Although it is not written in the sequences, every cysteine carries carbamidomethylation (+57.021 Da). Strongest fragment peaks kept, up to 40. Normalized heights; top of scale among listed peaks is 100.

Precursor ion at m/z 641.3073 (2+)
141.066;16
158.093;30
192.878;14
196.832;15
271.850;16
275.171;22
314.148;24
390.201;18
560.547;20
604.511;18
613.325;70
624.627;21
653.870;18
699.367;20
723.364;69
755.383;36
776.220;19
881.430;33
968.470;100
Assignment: NAQSSASFVDQK [0.90]
Mass error: +0.3 ppm | Explained intensity: 51% | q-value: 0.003 | Source protein: Protein yellow (LOC113498622, A0A7E5W1J7) | Residues: 301-312 | Observed mass: 1280.600 Da | Cleavage: one end was not made by the enzyme | Residues the ladder does not order: N1-Q3, S5-A6, S7-V9, Q11-K12
Marked peaks:
141.066;16 <?>
158.093;30 <a2>
192.878;14 <?>
196.832;15 <?>
271.850;16 <?>
275.171;22 <y2>
314.148;24 <b3>
390.201;18 <y3>
560.547;20 <?>
604.511;18 <?>
613.325;70 <?>
624.627;21 <?>
653.870;18 <?>
699.367;20 <?>
723.364;69 <y6>
755.383;36 <?>
776.220;19 <?>
881.430;33 <y8>
968.470;100 <y9>

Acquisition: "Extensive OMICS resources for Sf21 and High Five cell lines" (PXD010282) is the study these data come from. The study's record names Spodoptera frugiperda and Trichoplusia ni. Recorded for this sample: strain: High Five; material: cells; extract: tryptic peptides, high pH reversed-phase prefractionated; method: MaxQuant Andromeda peak list, HCD FTMS. Digestion of the proteins employed trypsin. Fragments with a clear isotope pattern were recalculated as singly charged ions.